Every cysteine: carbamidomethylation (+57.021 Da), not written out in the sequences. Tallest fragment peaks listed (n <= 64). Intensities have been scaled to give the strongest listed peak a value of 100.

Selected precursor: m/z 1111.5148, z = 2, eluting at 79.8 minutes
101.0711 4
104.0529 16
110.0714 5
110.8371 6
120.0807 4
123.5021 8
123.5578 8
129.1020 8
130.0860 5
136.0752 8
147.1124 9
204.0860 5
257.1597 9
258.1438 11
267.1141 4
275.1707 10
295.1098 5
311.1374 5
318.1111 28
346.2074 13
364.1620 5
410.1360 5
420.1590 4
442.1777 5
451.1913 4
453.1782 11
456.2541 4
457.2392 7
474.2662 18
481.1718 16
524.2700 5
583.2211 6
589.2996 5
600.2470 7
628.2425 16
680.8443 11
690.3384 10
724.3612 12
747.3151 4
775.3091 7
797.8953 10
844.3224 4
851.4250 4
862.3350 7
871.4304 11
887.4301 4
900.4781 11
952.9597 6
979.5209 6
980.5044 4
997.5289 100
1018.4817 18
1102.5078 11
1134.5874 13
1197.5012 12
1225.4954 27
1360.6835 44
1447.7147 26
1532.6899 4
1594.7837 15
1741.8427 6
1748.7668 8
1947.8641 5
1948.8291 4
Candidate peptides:
  ADMYFFSPEHPPLTDQAQK	0.99
Modified residues: none
Molecular formula: C101H144N24O31S
Monoisotopic mass: 2221.0150 Da
Precursor mass error: +0.0 ppm
Cleavages seen: 14 of 18
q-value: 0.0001
From protein: Clp R domain-containing protein (AXG93_1467s1190, A0A176WK36)
Location: 171-189
Precursor neutral mass: 2221.015 Da
Matched peaks: immonium Q 101.0711; immonium M 104.0529; immonium H 110.0714; immonium F 120.0807; y1-H2O+ 129.1020; y1-NH3+ 130.0860; immonium Y 136.0752; y1+ 147.1124; y2-H2O+ 257.1597; y2-NH3+ 258.1438; int(MY-CO) 267.1141; y2+ 275.1707; int(MY) 295.1098; int(YF) 311.1374; b3+ 318.1111; y3+ 346.2074; int(PEH) 364.1620; int(DMY) 410.1360; int(MYF) 442.1777; int(SPEH) 451.1913; a4+ 453.1782; y4-H2O+ 456.2541; y4-NH3+ 457.2392; y4+ 474.2662; b4+ 481.1718; int(PPLTD) 524.2700; a5+ 600.2470; b5+ 628.2425; y12++ 680.8443; y6+ 690.3384; y13++ 724.3612; a6+ 747.3151; b6+ 775.3091; y14++ 797.8953; b7+ 862.3350; y15++ 871.4304; y8+ 900.4781; y16++ 952.9597; y9-H2O+ 979.5209; y9-NH3+ 980.5044; y9+ 997.5289; y17++ 1018.4817; precursor-H2O++ 1102.5078; y10+ 1134.5874; a10+ 1197.5012; b10+ 1225.4954; y12+ 1360.6835; y13+ 1447.7147; b13+ 1532.6899; y14+ 1594.7837; y15+ 1741.8427; b15+ 1748.7668; b17+ 1947.8641

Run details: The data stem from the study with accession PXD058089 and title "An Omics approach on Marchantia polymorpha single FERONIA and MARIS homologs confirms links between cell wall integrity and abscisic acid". In terms of species, the sample is from Marchantia polymorpha. Recorded for this sample: run type: fraction series; material: thallus with rhizoids; pooled conditions: Tak-1, Tak-2, Mpfer-1, Mpmri-1; extract: strong cation exchange fractionation; fraction: SCX fraction 7. Proteins were proteolysed with trypsin. Peptides were fragmented with HCD and the spectra were recorded on Q Exactive Plus.